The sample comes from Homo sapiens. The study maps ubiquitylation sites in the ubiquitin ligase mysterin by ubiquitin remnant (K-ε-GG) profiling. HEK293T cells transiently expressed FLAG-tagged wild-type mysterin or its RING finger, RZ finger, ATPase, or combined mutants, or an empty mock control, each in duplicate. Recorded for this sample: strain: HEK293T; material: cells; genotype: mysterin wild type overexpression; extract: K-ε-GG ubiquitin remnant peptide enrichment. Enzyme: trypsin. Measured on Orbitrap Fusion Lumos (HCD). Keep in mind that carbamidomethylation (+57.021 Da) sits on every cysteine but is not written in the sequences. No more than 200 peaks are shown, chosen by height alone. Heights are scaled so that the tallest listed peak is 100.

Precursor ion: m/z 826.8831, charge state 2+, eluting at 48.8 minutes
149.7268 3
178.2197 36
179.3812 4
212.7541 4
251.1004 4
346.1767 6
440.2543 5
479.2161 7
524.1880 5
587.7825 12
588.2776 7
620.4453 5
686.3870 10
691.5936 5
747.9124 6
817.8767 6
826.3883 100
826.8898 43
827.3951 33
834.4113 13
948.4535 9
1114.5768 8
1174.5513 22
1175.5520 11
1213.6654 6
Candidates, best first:
1. YSLDPENPTK(gg)SCK, probability 0.85
2. YSLDPENPTKSCK(gg), probability 0.05
The fragments leave the site open.
Calculated mass: 1651.7512 Da
Mass error: +0.3 ppm
From protein: Large ribosomal subunit protein uL22 (RPL17, P18621)
Position in protein: 4-16
Organism: Homo sapiens
Neutral mass: 1651.752 Da
Residues whose order the peaks leave open: Y1-S2, L3-D4, P5-E6, P8-K13
Fragment annotation under the best match: y9 1174.5513; y6 834.4113; y9++ 587.7825; y9 iso1 1175.5520; y7 948.4535; b4 479.2161; precursor-H2O++ 817.8767; b3-H2O 346.1767; b2 251.1004